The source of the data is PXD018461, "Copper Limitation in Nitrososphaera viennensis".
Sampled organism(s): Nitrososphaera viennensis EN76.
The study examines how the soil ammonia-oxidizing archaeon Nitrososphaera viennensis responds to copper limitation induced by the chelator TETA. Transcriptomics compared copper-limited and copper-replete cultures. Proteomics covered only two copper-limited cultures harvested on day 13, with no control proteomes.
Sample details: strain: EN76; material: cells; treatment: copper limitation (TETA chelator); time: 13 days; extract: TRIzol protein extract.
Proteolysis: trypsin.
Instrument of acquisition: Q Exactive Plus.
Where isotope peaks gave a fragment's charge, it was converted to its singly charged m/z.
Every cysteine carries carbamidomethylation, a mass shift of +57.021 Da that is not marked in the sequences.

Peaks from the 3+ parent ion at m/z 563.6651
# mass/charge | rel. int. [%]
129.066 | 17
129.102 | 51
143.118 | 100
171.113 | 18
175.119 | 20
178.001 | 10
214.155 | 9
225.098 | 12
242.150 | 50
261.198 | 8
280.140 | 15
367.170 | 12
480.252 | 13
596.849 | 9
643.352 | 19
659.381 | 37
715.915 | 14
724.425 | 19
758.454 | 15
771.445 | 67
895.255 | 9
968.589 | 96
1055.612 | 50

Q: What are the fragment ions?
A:
ion	m/z
y1	175.119
y5	659.381
y6	758.454
y8	968.589
y9	1055.612
y10++	596.849
y13++	724.425
b2	129.066
b3	242.150
y13-NH3++	715.915
a3	214.155
int. GI-CO	143.118
int. GI	171.113
int. HS	225.098
int. AAH	280.140
int. AAHS	367.170

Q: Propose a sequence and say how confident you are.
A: AGIIAAHSPIVQEVKR (confidence 0.99)

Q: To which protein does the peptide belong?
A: Phosphoribosylformylglycinamidine synthase subunit PurQ (purQ, A0A060HGZ6), residues 59 to 74.